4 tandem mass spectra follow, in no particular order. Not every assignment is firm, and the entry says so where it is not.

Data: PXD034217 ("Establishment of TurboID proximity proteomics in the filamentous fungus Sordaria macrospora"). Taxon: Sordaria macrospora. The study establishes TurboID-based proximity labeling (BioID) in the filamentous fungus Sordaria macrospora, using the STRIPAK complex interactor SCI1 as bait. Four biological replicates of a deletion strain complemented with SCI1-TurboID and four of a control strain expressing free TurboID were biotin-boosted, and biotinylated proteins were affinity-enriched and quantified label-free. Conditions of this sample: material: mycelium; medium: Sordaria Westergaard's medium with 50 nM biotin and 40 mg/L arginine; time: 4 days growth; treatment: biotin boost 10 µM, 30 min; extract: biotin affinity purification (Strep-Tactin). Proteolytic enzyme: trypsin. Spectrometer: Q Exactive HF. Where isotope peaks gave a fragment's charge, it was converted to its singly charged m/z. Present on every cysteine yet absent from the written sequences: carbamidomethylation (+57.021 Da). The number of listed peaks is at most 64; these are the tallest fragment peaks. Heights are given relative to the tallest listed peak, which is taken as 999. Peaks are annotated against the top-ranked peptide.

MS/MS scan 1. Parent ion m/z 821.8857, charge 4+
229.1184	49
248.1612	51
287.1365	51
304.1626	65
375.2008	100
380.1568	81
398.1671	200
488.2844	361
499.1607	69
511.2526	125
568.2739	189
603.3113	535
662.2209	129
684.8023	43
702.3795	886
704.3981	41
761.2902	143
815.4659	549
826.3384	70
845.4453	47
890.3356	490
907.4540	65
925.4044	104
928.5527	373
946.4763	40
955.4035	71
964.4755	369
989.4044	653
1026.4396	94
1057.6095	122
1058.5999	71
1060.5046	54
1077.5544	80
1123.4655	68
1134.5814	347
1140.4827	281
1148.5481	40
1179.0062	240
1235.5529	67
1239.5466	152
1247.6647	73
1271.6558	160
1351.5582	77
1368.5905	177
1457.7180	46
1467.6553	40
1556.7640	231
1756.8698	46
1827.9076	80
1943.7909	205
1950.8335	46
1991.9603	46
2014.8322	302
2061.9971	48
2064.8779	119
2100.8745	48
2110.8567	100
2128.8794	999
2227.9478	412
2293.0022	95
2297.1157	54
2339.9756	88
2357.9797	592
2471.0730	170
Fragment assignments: y2 at 304.1626, y3 at 375.2008, y4 at 488.2844, y5 at 603.3113, y6 at 702.3795, y7 at 815.4659, y8 at 928.5527, y9 at 1057.6095, b4 at 499.1607, b5 at 662.2209, b6 at 761.2902, b7 at 890.3356, b8 at 989.4044, b17 at 1943.7909, b18 at 2014.8322, b19 at 2128.8794, b20 at 2227.9478, b21^2 at 1179.0062, b22^2 at 1235.5529, y2-NH3 at 287.1365, b7-CH4SO at 826.3384, b8-CH4SO at 925.4044, b18-CH4SO at 1950.8335, b19-CH4SO at 2064.8779, b19-H2O at 2110.8567, b21-CH4SO at 2293.0022, b21-NH3 at 2339.9756, a19 at 2100.8745, internal-VE at 229.1184
Interpretation: (fo)-M(ox)ADHYVEVPGGTNNHNYANVELIVDIAER
Confidence in the match: 75%
Other candidates: another sequence or form, probability 25%
Neutral mass: 3283.514 Da

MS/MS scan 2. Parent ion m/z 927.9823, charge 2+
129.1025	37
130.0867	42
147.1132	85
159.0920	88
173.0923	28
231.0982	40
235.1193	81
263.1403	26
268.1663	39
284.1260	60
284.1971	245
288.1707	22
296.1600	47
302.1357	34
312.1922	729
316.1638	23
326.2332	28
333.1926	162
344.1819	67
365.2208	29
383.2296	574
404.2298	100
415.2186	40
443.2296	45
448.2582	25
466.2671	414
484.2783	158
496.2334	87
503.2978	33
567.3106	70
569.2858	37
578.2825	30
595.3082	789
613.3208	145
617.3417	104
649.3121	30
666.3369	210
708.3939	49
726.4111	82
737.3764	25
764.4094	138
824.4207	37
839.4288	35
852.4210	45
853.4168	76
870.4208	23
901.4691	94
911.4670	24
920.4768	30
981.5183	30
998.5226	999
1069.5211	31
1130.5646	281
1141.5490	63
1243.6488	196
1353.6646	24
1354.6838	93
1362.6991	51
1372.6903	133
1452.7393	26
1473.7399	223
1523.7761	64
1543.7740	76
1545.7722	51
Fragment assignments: y1 at 147.1132, y2 at 333.1926, y3 at 404.2298, y4 at 503.2978, y5 at 617.3417, y6 at 764.4094, y7 at 901.4691, y8 at 998.5226, y13 at 1543.7740, b3 at 312.1922, b4 at 383.2296, b5 at 484.2783, b6 at 613.3208, b7 at 726.4111, y1-H2O at 129.1025, y1-NH3 at 130.0867, y2-NH3 at 316.1638, b4-H2O at 365.2208, b5-H2O at 466.2671, b6-H2O at 595.3082, b7-H2O at 708.3939, b8-H2O at 839.4288, a3 at 284.1971, internal-AT at 173.0923, internal-TE at 231.0982, internal-PH at 235.1193, internal-ATE-H2O at 284.1260, internal-ATE at 302.1357, internal-TEL at 344.1819, internal-LATE at 415.2186, internal-PHFN at 496.2334, internal-PHFNVA at 666.3369, Imm-W at 159.0920
Interpretation: (fo)-LGLATELMPHFNVAWK
Confidence in the match: 90%
Chemical formula: C87H131N21O22S
Cleavages seen: 13 of 15
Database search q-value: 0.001
Neutral mass: 1853.950 Da
Stretches of unproven order: L1-L3

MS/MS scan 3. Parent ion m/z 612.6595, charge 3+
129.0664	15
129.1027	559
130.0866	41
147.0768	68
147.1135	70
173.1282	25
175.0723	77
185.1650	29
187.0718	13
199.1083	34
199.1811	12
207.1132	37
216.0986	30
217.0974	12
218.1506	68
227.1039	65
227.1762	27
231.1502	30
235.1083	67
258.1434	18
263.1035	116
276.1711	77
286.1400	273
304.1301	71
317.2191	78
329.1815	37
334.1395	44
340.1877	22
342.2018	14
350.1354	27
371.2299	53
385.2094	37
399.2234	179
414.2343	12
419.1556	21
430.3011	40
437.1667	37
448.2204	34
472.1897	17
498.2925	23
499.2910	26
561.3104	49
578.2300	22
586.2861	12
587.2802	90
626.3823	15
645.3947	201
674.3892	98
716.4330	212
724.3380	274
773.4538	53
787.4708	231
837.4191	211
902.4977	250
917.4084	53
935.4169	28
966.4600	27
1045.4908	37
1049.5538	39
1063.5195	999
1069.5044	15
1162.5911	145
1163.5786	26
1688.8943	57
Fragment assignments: y1 at 147.1135, y6 at 587.2802, y7 at 724.3380, y8 at 837.4191, y9 at 966.4600, y10 at 1063.5195, y11 at 1162.5911, y16 at 1688.8943, b2 at 276.1711, b4 at 448.2204, b5 at 561.3104, b6 at 674.3892, b7 at 773.4538, y1-H2O at 129.1027, y1-NH3 at 130.0866, y2-NH3 at 258.1434, b4-NH3^2 at 216.0986, b6-NH3^2 at 329.1815, internal-PE-CO at 199.1083, internal-II-CO at 199.1811, internal-PE at 227.1039, internal-II at 227.1762, internal-GDI at 286.1400, internal-PEL at 340.1877, internal-DII at 342.2018, internal-GDII at 399.2234, internal-KGDI at 414.2343
Interpretation: FKGDIIVPELHD(-h2o)ASGQK
Confidence in the match: 75%
Other candidates: FKGDIIVPELHDAS(-h2o)GQK, probability 10%; another sequence or form, probability 15%
Localization is not certain.
Neutral mass: 1834.957 Da

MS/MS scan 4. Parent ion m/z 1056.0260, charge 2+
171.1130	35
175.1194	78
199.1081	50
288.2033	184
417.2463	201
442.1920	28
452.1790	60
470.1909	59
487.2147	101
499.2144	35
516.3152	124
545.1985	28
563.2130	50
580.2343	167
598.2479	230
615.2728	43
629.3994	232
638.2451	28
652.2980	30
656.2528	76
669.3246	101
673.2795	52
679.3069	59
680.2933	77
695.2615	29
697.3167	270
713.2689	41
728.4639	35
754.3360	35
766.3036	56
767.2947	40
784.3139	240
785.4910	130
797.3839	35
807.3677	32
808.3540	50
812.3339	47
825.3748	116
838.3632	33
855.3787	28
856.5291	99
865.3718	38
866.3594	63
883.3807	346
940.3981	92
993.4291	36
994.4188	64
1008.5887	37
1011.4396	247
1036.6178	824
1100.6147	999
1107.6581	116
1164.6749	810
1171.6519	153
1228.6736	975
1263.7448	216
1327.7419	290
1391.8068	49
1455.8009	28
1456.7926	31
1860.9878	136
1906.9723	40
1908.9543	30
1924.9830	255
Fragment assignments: y1 at 175.1194, y2 at 288.2033, y3 at 417.2463, y4 at 516.3152, y5 at 629.3994, y6 at 728.4639, y7 at 785.4910, y8 at 856.5291, y10 at 1100.6147, y11 at 1171.6519, y12 at 1228.6736, y13 at 1327.7419, y14 at 1455.8009, y19 at 1924.9830, b7 at 656.2528, b8 at 784.3139, b9 at 883.3807, b10 at 940.3981, b11 at 1011.4396, y10-CH4SO at 1036.6178, y11-CH4SO at 1107.6581, y12-CH4SO at 1164.6749, y13-CH4SO at 1263.7448, y14-CH4SO at 1391.8068, y19-CH4SO at 1860.9878, y19-H2O at 1906.9723, b7-H2O at 638.2451, b8-H2O at 766.3036, b9-H2O at 865.3718, b9-NH3 at 866.3594, b11-H2O at 993.4291, b11-NH3 at 994.4188, internal-PT-CO at 171.1130, internal-PT at 199.1081, internal-PTD(-h2o)SS at 470.1909, internal-PTD(-h2o)SSQ at 598.2479, y14 iso1 at 1456.7926
Interpretation: ADPTD(-h2o)SSQVGAPM(ox)AGVLVELR
Confidence in the match: 60%
Other candidates: ADPTDS(-h2o)SQVGAPM(ox)AGVLVELR, probability 10%; ADPTDSS(-h2o)QVGAPM(ox)AGVLVELR, probability 10%; AD(-h2o)PTDSSQVGAPM(ox)AGVLVELR, probability 5%; another sequence or form, probability 15%
Localization is not certain.
Neutral mass: 2110.037 Da